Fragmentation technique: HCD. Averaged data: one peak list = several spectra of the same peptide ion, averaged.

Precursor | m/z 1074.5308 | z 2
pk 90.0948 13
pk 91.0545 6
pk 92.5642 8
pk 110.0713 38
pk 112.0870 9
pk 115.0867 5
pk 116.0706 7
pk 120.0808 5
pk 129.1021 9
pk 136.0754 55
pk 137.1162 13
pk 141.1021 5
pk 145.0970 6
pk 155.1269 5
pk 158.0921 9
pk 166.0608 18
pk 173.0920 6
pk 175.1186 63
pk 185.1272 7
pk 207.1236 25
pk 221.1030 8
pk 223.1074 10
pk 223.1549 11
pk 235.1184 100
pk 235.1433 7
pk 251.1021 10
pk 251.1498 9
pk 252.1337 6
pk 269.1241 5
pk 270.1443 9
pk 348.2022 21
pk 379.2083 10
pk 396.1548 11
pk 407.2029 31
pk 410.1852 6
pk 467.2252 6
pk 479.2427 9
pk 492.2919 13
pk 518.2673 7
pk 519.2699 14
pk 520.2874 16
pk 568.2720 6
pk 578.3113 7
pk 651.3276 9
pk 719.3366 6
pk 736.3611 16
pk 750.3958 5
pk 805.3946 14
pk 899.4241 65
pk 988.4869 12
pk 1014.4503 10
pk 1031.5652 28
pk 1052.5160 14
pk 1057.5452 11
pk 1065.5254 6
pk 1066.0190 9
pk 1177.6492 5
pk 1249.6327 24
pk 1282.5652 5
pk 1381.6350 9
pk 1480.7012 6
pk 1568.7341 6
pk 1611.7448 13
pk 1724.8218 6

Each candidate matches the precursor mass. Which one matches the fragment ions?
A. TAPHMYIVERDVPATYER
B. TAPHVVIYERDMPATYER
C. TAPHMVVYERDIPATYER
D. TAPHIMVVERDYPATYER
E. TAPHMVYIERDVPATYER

Option D. In terms of matched b and y ions, the counts are 8 for A, 8 for B, 10 for C, 14 for D and 8 for E.

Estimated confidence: high
Annotation:
- 110.0713: imm. H
- 112.0870: imm. R-NH3
- 136.0754: imm. Y
- 145.0970: a2
- 158.0921: y1-NH3
- 173.0920: b2
- 175.1186: y1
- 207.1236: int(PH-CO)
- 223.1549: int(HI-CO)
- 235.1184: int(PH)
- 251.1498: int(HI)
- 252.1337: b3-H2O
- 270.1443: b3
- 348.2022: int(PHI)
- 379.2083: a4
- 407.2029: b4
- 467.2252: y3
- 479.2427: int(PHIM)
- 492.2919: a5
- 520.2874: b5
- 568.2720: y4
- 578.3113: int(PHIMV)
- 651.3276: b6
- 719.3366: y6-NH3
- 736.3611: y6
- 750.3958: b7
- 899.4241: y7
- 988.4869: y16(2+)
- 1014.4503: y8
- 1065.5254: p-H2O(2+)
- 1066.0190: p-NH3(2+)
- 1249.6327: b11
- 1282.5652: y10-NH3
- 1381.6350: y11-NH3
- 1480.7012: y12-NH3
- 1611.7448: y13-NH3
- 1724.8218: y14-NH3